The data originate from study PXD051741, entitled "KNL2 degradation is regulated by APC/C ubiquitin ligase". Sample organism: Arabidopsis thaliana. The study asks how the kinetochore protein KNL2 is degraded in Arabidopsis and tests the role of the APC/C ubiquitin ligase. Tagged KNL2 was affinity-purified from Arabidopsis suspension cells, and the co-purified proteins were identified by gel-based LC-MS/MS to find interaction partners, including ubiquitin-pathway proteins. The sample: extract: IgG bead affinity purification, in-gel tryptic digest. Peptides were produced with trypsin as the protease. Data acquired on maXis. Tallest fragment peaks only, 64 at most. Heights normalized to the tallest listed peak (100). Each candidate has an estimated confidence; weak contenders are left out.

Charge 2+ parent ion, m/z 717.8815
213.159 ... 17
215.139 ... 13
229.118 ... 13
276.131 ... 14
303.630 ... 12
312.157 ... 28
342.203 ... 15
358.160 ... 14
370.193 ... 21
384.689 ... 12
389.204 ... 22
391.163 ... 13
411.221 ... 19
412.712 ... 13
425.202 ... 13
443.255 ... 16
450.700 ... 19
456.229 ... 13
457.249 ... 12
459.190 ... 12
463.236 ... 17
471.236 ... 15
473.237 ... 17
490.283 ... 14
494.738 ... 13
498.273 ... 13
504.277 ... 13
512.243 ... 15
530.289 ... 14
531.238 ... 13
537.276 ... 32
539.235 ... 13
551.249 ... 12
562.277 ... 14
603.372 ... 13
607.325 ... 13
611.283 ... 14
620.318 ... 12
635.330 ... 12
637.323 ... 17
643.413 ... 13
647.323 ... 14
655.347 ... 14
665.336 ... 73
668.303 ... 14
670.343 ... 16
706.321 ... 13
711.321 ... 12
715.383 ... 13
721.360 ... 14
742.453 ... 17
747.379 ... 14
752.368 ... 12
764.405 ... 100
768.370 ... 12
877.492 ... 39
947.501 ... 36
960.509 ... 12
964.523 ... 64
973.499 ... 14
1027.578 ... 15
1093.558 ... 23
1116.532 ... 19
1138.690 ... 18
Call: LDLESLVQFNTR
Confidence: 99%
Calculated monoisotopic mass: 1433.7514 Da
Precursor error: -2.1 ppm
Intensity explained: 36%
Backbone bonds with an ion: 7 of 11
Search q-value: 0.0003
Order taken from the database: L1-D2, F9-R12
Peak identities: [(229.118, "b2"), (342.203, "b3"), (358.160, "int. DLE"), (537.276, "y4"), (647.323, "y5-H2O"), (665.336, "y5"), (747.379, "y6-NH3"), (764.405, "y6"), (877.492, "y7"), (947.501, "y8-NH3"), (964.523, "y8"), (1093.558, "y9")]